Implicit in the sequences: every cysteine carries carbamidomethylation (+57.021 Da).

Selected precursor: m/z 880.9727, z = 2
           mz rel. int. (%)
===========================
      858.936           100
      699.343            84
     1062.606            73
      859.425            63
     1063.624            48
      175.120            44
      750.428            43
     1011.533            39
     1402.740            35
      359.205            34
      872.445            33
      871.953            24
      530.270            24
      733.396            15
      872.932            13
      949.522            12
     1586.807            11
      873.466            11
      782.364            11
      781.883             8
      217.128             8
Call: TTRPAGDLGAAPPPAAAAR (highly likely)
PTMs: none; Calculated monoisotopic mass: 1759.9329 Da; Matched intensity: 61%; Cleavages seen: 5 of 18; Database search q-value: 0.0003; Source protein: Hydrolase (FRAAL6021, Q0RD29); Location: 313-331; Species: Frankia alni
Explained peaks: 175.120 y1, 359.205 b3, 699.343 b7, 733.396 y8-NH3, 750.428 y8, 871.953 prec-H2O++, 872.445 prec-NH3++, 949.522 y11, 1011.533 b11, 1062.606 y12, 1402.740 y16, 1586.807 b18

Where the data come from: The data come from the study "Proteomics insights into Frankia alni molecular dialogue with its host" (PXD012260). The specimen is from Frankia alni ACN14a. Experimental condition: strain: ACN14a. Proteolytic enzyme: trypsin. Measurements were performed with Q Exactive as the instrument.